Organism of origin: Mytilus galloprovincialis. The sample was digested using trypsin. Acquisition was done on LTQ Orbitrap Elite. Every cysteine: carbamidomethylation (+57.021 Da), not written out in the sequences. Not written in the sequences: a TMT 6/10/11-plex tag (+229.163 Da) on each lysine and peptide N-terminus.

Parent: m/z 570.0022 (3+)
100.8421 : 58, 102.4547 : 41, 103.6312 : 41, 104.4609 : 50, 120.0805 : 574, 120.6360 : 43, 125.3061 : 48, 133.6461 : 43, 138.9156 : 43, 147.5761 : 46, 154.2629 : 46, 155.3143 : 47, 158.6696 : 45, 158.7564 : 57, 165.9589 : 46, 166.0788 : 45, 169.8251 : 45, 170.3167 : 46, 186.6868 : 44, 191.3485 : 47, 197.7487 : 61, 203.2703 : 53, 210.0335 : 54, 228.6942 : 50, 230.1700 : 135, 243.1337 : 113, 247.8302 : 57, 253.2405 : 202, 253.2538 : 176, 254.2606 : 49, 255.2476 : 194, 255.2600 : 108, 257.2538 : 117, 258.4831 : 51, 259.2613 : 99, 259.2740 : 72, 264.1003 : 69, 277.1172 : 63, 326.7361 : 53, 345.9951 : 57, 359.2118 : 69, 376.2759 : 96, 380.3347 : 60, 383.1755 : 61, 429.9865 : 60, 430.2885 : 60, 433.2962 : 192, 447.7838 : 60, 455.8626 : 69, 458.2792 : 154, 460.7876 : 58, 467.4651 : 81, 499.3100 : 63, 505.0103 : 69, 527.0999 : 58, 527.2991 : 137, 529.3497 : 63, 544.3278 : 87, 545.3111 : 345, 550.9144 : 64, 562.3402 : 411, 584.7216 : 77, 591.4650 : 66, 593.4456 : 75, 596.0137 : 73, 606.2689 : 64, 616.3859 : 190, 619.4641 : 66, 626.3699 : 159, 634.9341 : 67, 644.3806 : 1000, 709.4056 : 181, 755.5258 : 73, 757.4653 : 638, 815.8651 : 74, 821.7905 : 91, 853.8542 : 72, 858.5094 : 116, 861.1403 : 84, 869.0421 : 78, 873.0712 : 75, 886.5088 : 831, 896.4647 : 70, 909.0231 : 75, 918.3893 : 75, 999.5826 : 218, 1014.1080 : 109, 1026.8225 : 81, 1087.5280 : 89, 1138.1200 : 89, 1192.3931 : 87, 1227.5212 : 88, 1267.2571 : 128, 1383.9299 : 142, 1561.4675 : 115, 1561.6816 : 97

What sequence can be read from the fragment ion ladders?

Given a precursor m/z of 570.0022 and a charge of 3+, the neutral mass equals 1706.985 Da.

y series, read from the C-terminus, beginning at water plus a proton (19.018):
y1 376.2759: +357.2581 = K(+229.16)
y2 433.2962: +57.0203 = G
y3 562.3402: +129.0440 = E
y4 709.4056: +147.0654 = F
Last y ion to MH+: 998.59 = an unresolved gap

Reading the b ions from the N-terminus, with a proton (1.007) as the start:
b1 359.2118: +358.2045 = E with the terminal +229.16
b2 458.2792: +99.0674 = V
b3 545.3111: +87.0319 = S
b4 644.3806: +99.0695 = V
b5 757.4653: +113.0847 = L/I
b6 886.5088: +129.0435 = E
b7 999.5826: +113.0738 = L/I

The peptide matched here is EVSVLELFEGK; its mass is calculated as 1706.986 Da. Telling L from I takes more than these masses.

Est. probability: 99%
Interpreted peaks: 644.3806 b4, 886.5088 b6, 757.4653 b5, 120.0805 immonium F, 562.3402 y3, 545.3111 b3, 999.5826 b7, 433.2962 y2, 616.3859 a4, 709.4056 y4, 626.3699 b4-18, 458.2792 b2, 527.2991 b3-18, 230.1700 tag ion, 858.5094 a6, 243.1337 LE internal, 376.2759 y1, 544.3278 y3-18, 359.2118 b1, 277.1172 FE internal, 430.2885 a2